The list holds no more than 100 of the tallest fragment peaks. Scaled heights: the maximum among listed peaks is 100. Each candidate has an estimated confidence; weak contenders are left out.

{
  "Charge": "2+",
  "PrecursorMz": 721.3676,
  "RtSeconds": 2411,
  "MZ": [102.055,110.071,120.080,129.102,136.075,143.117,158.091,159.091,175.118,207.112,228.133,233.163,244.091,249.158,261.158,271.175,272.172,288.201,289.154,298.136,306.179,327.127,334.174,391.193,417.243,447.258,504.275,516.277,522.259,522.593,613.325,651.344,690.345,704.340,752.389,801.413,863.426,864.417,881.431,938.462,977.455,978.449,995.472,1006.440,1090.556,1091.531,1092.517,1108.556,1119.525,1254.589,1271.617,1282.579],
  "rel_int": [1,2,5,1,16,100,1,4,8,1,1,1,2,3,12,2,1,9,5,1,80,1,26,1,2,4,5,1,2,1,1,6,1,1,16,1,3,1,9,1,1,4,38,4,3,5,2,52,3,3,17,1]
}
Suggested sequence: (cam)-LYLNETFSELR
Estimated confidence: medium
Fragment matches:
175.118: y1
288.201: y2
417.243: y3
504.275: y4
651.344: y5
752.389: y6
881.431: y7
995.472: y8
1108.556: y9
1271.617: y10
334.174: b2
447.258: b3
690.345: b5
938.462: b7
158.091: y1-NH3
271.175: y2-NH3
863.426: y7-H2O
977.455: y8-H2O
978.449: y8-NH3
1090.556: y9-H2O
1091.531: y9-NH3
1254.589: y10-NH3
143.117: a1
306.179: a2
228.133: internal-LN
244.091: internal-NE
391.193: internal-YLN
102.055: imm. E
120.080: imm. F
136.075: imm. Y

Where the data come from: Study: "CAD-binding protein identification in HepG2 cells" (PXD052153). The biological source of the sample is Homo sapiens. Recorded for this sample: strain: HepG2; material: cell lysate; genotype: stable expression of FLAG-tagged CAD; treatment: pull-down with bait FLAG-CAD; extract: anti-FLAG M2 affinity purification, on-bead tryptic digest. Digested with trypsin. Fragment spectra were generated by HCD and measured on Q Exactive.